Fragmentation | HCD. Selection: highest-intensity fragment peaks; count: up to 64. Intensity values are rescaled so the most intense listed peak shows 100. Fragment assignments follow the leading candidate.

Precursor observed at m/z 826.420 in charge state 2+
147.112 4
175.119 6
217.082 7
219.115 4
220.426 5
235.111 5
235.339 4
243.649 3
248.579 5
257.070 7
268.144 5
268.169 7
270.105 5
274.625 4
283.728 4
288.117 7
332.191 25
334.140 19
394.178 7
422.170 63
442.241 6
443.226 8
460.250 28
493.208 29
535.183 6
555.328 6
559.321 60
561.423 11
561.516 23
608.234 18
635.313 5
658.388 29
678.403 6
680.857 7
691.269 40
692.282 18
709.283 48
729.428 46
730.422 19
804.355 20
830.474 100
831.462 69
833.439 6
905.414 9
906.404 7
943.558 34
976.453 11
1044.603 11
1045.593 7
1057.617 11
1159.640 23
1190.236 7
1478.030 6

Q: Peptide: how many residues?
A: The peptide has 15 residues.

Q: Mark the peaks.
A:
147.112	y1
332.191	y3
460.250	y4
559.321	y5
658.388	y6
729.428	y7
830.474	y8
943.558	y9
1044.603	y10
1159.640	y11
422.170	b3
493.208	b4
608.234	b5
709.283	b6
442.241	y4-H2O
443.226	y4-NH3
680.857	y13-NH3++
691.269	b6-H2O
804.355	b7-H2O
905.414	b8-H2O
976.453	b9-H2O
394.178	a3
217.082	internal-DT
219.115	internal-FA
288.117	internal-ADT
334.140	internal-FAD

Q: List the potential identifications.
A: {"(-17.03)-QYFADTLTAVVQNAK": "99%"}

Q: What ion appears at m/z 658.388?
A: At m/z 658.388: y6, corresponding to the last 6 residues (VVQNAK), charge 1+.

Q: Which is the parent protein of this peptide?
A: Protein strawberry notch homolog 1 (SBNO1, A3KN83), residues 1123 to 1137.